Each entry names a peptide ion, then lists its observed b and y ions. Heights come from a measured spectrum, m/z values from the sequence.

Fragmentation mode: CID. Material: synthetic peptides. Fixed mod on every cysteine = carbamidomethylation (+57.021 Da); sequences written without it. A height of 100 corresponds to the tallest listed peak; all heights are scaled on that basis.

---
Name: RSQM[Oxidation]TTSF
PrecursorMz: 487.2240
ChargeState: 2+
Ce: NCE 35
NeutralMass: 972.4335
moz: [166.086,244.140,253.118,354.166,361.169,372.199,404.685,455.214,519.234,602.249,620.282,721.330,730.308,808.362]
intensity: [41,1,73,9,4,5,13,17,12,4,12,100,1,88]
annotation: ["y1","b2","y2","y3","b6++","b3","b7++","y4","b4","y5","b5","b6","y6","b7"]

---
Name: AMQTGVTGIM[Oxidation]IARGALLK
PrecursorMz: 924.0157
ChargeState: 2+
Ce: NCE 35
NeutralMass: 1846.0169
moz: [331.143,373.281,432.191,444.318,489.213,501.340,588.281,630.379,657.441,673.850,679.913,689.329,702.360,708.424,728.478,737.879,746.350,758.948,794.421,822.977,841.562,850.963,859.434,888.497,988.597,1006.470,1101.681,1119.554,1158.703,1190.591,1259.750,1346.692,1358.819,1403.713,1415.840,1474.750,1516.888,1587.835,1700.919]
intensity: [5,16,13,8,11,26,16,13,42,11,5,16,5,26,74,16,13,63,29,37,42,37,24,26,47,5,21,8,82,11,100,24,18,5,26,26,16,39,18]
annotation: ["b3","y3","b4","y4","b5","y5","b6","y12++","y6","b13++","y13++","b7","b14++","y14++","y7","b15++","b8","y15++","b16++","y16++","y8","b17++","b9","y17++","y9","b10","y10","b11","y11","b12","y12","b13","y13","b14","y14","b15","y15","b16","b17"]

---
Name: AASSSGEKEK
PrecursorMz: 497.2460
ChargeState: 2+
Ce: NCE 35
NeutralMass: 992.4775
moz: [147.113,230.114,276.155,317.146,339.177,359.672,382.693,404.178,404.250,424.193,426.209,461.199,590.242,677.346,718.337,764.378,847.379,851.411]
intensity: [15,2,43,5,5,19,8,3,34,15,78,100,38,3,69,5,18,3]
annotation: ["y1","b3","y2","b4","y6++","b8++","y7++","b5","y3","b9++","y8++","b6","b7","y6","b8","y7","b9","y8"]

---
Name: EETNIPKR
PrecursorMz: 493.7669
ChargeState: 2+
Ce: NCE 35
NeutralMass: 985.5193
moz: [175.119,364.724,400.267,429.246,474.183,513.351,587.267,627.394,728.441]
intensity: [9,35,100,13,9,13,13,13,22]
annotation: ["y1","y6++","y3","y7++","b4","y4","b5","y5","y6"]

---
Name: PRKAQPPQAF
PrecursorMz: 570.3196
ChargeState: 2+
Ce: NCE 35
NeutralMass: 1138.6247
moz: [166.086,237.123,254.161,339.706,382.256,388.232,443.743,452.262,453.293,462.235,487.780,559.287,581.352,678.405,775.457,886.478,903.516,974.553]
intensity: [2,2,3,2,3,3,6,27,7,4,100,66,56,6,1,2,2,2]
annotation: ["y1","y2","b2","b6++","b3","b7++","y8++","b8++","b4","y4","b9++","y5","b5","b6","b7","y8","b8","b9"]

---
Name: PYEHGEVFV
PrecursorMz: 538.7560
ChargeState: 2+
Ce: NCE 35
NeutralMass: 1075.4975
moz: [261.123,265.155,357.148,364.223,390.166,406.682,408.698,480.217,493.266,527.225,550.287,584.246,687.346,713.289,812.357,816.389,959.426,979.452]
intensity: [11,36,9,4,4,37,1,100,1,9,1,2,3,24,83,3,30,1]
annotation: ["b2","y2","b6++","y3","b3","b7++","y7++","b8++","y4","b4","y5","b5","y6","b6","b7","y7","b8","y8"]